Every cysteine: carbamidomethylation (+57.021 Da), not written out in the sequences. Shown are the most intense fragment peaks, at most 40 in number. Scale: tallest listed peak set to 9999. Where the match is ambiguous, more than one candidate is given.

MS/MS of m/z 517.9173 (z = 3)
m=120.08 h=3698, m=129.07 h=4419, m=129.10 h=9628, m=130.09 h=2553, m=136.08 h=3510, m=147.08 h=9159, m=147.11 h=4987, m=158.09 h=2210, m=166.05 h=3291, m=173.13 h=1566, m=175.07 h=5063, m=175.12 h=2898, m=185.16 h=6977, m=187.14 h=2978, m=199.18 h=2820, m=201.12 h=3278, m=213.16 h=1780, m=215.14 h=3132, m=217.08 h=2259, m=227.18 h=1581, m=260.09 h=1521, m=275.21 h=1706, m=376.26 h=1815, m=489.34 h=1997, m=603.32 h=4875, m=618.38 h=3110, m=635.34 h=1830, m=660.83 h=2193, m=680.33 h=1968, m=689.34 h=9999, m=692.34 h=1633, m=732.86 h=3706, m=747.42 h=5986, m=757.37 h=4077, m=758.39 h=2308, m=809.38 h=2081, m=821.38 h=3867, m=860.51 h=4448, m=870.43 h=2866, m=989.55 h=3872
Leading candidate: SSGDSEELEELTKK
Est. probability: 0.99
PTMs: none
Formula: C63H106N16O29
Neutral mass: 1550.730 Da
Order not shown by the fragments: S5-E6
Marked peaks:
mz,ion
129.10,y1-H2O
130.09,y1-NH3
147.08,a2
147.11,y1
175.07,b2
187.14,int(LT-CO)
215.14,int(LT)
217.08,int(SE)
260.09,int(SGD)
275.21,y2
376.26,y3
489.34,y4
603.32,y10 2+
618.38,y5
660.83,y11 2+
680.33,y12-H2O 2+
689.34,y12 2+
732.86,y13 2+
747.42,y6
860.51,y7
989.55,y8

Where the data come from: Protease: trypsin. Fragmentation was carried out by HCD.